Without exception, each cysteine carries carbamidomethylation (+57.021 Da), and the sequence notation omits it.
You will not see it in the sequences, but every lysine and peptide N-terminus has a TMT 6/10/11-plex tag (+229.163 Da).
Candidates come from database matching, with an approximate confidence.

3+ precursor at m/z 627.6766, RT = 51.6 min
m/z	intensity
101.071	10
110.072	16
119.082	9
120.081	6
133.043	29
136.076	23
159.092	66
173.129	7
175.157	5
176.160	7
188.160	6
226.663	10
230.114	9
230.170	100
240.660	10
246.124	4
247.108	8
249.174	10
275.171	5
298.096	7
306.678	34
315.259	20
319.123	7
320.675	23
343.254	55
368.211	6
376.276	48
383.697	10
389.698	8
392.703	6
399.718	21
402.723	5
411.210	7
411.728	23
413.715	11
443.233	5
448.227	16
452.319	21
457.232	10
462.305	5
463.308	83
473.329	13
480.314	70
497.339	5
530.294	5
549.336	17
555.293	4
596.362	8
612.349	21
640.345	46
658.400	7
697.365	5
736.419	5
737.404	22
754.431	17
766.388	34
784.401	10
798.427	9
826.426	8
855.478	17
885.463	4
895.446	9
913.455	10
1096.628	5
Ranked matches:
- LHCWSLTQYSK (prob. 99%)
Chemical formula: C80[13C]8H135N19[15N]2O22S
Calculated monoisotopic mass: 1880.0020 Da
Error: +3.2 ppm
Explained intensity: 72%
Backbone bonds with an ion: 9 of 10
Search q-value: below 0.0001
Protein match: Glycogenin-1 (Gyg1, Q9R062)
Protein's organism: Mus musculus
Residues the ladder does not order: Q8-Y9
Peak labels: 230.170 = whole tag | 463.308 = y2 | 480.314 = b2 | 159.092 = immonium W | 343.254 = b1 | 376.276 = y1 | 640.345 = b3 | 133.043 = immonium C(cam) | 320.675 = b3^2+ | 136.076 = immonium Y | 737.404 = y4-NH3 | 452.319 = a2 | 612.349 = a3 | 315.259 = a1 | 855.478 = y5 | 754.431 = y4 | 448.227 = b5-H2O^2+ | 110.072 = immonium H | 413.715 = b4^2+ | 457.232 = b5^2+ | 913.455 = b5 | 240.660 = b2^2+ | 101.071 = immonium Q | 895.446 = b5-H2O | 230.114 = int. TQ | 798.427 = a4 | 826.426 = b4 | 298.096 = int. HC | 736.419 = y4-H2O | 462.305 = b2-H2O | 555.293 = b7-H2O^2+ | 885.463 = a5

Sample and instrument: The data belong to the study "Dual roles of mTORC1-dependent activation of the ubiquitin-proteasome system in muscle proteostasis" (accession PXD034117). This one is from Mus musculus. Sample conditions: material: skeletal muscle. Proteins were subjected to digestion with trypsin. The peptides were measured on Q Exactive HF.